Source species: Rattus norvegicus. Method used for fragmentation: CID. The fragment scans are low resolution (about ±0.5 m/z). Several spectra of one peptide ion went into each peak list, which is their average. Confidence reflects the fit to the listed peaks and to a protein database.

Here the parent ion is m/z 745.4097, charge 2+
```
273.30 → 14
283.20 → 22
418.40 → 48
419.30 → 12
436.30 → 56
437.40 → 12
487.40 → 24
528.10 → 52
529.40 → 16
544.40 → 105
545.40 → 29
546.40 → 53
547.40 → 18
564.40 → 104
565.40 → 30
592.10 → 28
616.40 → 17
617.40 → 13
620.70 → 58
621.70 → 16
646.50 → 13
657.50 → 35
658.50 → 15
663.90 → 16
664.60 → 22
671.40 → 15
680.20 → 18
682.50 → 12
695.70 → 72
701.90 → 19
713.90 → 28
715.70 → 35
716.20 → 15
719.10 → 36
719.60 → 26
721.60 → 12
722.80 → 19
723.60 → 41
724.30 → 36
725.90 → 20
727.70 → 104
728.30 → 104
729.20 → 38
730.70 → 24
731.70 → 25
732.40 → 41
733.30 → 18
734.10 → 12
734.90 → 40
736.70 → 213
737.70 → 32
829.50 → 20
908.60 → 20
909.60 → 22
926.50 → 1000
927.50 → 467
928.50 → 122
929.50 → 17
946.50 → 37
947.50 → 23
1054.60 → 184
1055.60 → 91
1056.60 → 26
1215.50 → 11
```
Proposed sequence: YSGKKPATLGPNTR (very strong)
Mods: none; Theoretical neutral mass: 1488.8049 Da; Stretches of unproven order: Y1-G3, P11-R14
Explained peaks:
```
273.30 → 14 (unknown)
283.20 → 22 (unknown)
418.40 → 48 (unknown)
419.30 → 12 (unknown)
436.30 → 56 (b4)
437.40 → 12 (b4 isotope)
487.40 → 24 (y4)
528.10 → 52 (unknown)
529.40 → 16 (unknown)
544.40 → 105 (y5)
545.40 → 29 (y5 isotope)
546.40 → 53 (b5-H2O)
547.40 → 18 (unknown)
564.40 → 104 (b5)
565.40 → 30 (b5 isotope)
592.10 → 28 (y11++)
616.40 → 17 (unknown)
617.40 → 13 (unknown)
620.70 → 58 (unknown)
621.70 → 16 (unknown)
646.50 → 13 (unknown)
657.50 → 35 (y6)
658.50 → 15 (y6 isotope)
663.90 → 16 (unknown)
664.60 → 22 (unknown)
671.40 → 15 (unknown)
680.20 → 18 (unknown)
682.50 → 12 (unknown)
695.70 → 72 (unknown)
701.90 → 19 (unknown)
713.90 → 28 (unknown)
715.70 → 35 (unknown)
716.20 → 15 (unknown)
719.10 → 36 (unknown)
719.60 → 26 (unknown)
721.60 → 12 (unknown)
722.80 → 19 (unknown)
723.60 → 41 (unknown)
724.30 → 36 (unknown)
725.90 → 20 (unknown)
727.70 → 104 (unknown)
728.30 → 104 (unknown)
729.20 → 38 (unknown)
730.70 → 24 (unknown)
731.70 → 25 (unknown)
732.40 → 41 (b7)
733.30 → 18 (b7 isotope)
734.10 → 12 (unknown)
734.90 → 40 (unknown)
736.70 → 213 (precursor-H2O++)
737.70 → 32 (unknown)
829.50 → 20 (y8)
908.60 → 20 (y9-H2O)
909.60 → 22 (y9-NH3)
926.50 → 1000 (y9)
927.50 → 467 (y9 isotope)
928.50 → 122 (unknown)
929.50 → 17 (unknown)
946.50 → 37 (b9)
947.50 → 23 (b9 isotope)
1054.60 → 184 (y10)
1055.60 → 91 (y10 isotope)
1056.60 → 26 (unknown)
1215.50 → 11 (unknown)
```